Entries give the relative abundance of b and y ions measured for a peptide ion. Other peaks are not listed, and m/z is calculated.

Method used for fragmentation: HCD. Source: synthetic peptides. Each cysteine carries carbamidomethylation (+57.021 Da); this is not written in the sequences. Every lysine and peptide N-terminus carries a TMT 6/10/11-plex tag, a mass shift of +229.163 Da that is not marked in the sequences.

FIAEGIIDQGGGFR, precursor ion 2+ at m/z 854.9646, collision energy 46
175.119/43 = y1
322.187/4 = y2
377.239/100 = b1
379.209/4 = y3
436.230/6 = y4
490.323/40 = b2
493.252/11 = y5
561.360/24 = b3
621.310/65 = y6
690.402/20 = b4
736.337/4 = y7
747.424/43 = b5
849.421/2 = y8
860.508/10 = b6
962.505/1 = y9
973.592/1 = b7
1019.527/7 = y10
1088.619/2 = b8
1148.569/1 = y11
1219.607/3 = y12
1332.691/1 = y13

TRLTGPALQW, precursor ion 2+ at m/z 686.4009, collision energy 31
205.097/5 = y1
333.156/7 = y2
428.266/3 = b6^2+
446.240/1 = y3
463.785/15 = b7^2+
487.319/2 = b2
520.327/27 = b8^2+
584.356/100 = b9^2+
600.403/2 = b3
614.330/2 = y5
671.351/1 = y6
701.451/3 = b4
758.472/4 = b5
855.525/1 = b6
926.562/17 = b7
1039.646/32 = b8
1041.584/1 = y9
1167.705/13 = b9

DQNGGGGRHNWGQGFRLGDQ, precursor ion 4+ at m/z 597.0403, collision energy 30
147.076/35 = y1
262.103/7 = y2
294.659/7 = y5^2+
345.197/25 = b1
370.186/3 = b9^3+
396.704/5 = y7^2+
432.209/4 = y4
460.733/2 = y8^2+
470.227/35 = b11^3+
473.256/70 = b2
486.246/15 = b8^2+
489.244/59 = y9^2+
531.920/51 = b13^3+
550.928/13 = b14^3+
554.776/38 = b9^2+
562.273/3 = y15^3+
581.280/11 = y16^3+
582.283/7 = y10^2+
587.299/18 = b3
600.288/11 = y17^3+
611.797/100 = b10^2+
644.320/8 = b4
651.984/12 = b16^3+
689.679/5 = b17^3+
701.342/3 = b5
704.837/10 = b11^2+
708.686/9 = b18^3+
733.348/41 = b12^2+
735.378/15 = y6
747.028/68 = b19^3+
792.400/83 = y7
797.377/7 = b13^2+
814.395/6 = y14^2+
842.906/16 = y15^2+
871.417/25 = y16^2+
899.928/25 = y17^2+
920.458/24 = y8
956.949/3 = y18^2+
977.480/49 = y9
1163.559/2 = y10

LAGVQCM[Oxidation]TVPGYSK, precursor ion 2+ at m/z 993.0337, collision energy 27
343.254/18 = b1
376.276/6 = y1
414.291/12 = b2
463.308/12 = y2
570.381/18 = b4
698.440/12 = b5
780.445/100 = y5
879.514/6 = y6
1106.554/6 = b8
1205.622/24 = b9

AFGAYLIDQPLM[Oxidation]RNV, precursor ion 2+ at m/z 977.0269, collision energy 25
301.207/29 = b1
388.230/4 = y3
448.276/18 = b2
505.297/8 = b3
535.266/3 = y4
576.334/17 = b4
739.398/16 = b5
745.403/15 = y6
852.482/20 = b6
861.466/5 = b13^2+
873.461/100 = y7
918.487/8 = b14^2+
965.566/17 = b7
988.488/12 = y8
1080.593/96 = b8
1101.572/6 = y9
1208.651/12 = b9
1214.656/4 = y10
1505.778/3 = y13
1652.846/3 = y14

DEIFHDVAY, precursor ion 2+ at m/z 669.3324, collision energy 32
182.081/2 = y1
253.118/2 = y2
345.197/2 = b1
436.229/13 = b5^2+
474.240/7 = b2
493.743/100 = b6^2+
543.277/12 = b7^2+
578.795/6 = b8^2+
587.324/16 = b3
734.392/39 = b4
871.451/2 = b5
986.478/3 = b6

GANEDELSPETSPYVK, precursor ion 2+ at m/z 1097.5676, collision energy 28
287.192/6 = b1
358.229/7 = b2
376.276/71 = y1
472.272/9 = b3
475.344/23 = y2
601.314/21 = b4
716.341/80 = b5
735.460/69 = y4
822.492/30 = y5
845.384/40 = b6
923.540/17 = y6
958.468/54 = b7
1045.500/100 = b8
1149.635/92 = y8
1236.667/45 = y9
1271.595/19 = b10
1349.751/18 = y10
1372.643/11 = b11
1459.675/22 = b12
1478.794/33 = y11
1593.821/7 = y12
1818.859/10 = b15

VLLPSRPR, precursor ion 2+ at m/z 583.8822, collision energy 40
175.119/46 = y1
272.172/42 = y2
329.239/94 = b1
419.767/2 = y7^2+
428.273/4 = y3
442.323/100 = b2
448.300/25 = b6^2+
496.826/9 = b7^2+
515.305/3 = y4
555.407/93 = b3
612.358/32 = y5
652.460/3 = b4
725.442/15 = y6
739.492/11 = b5
838.526/34 = y7
895.593/8 = b6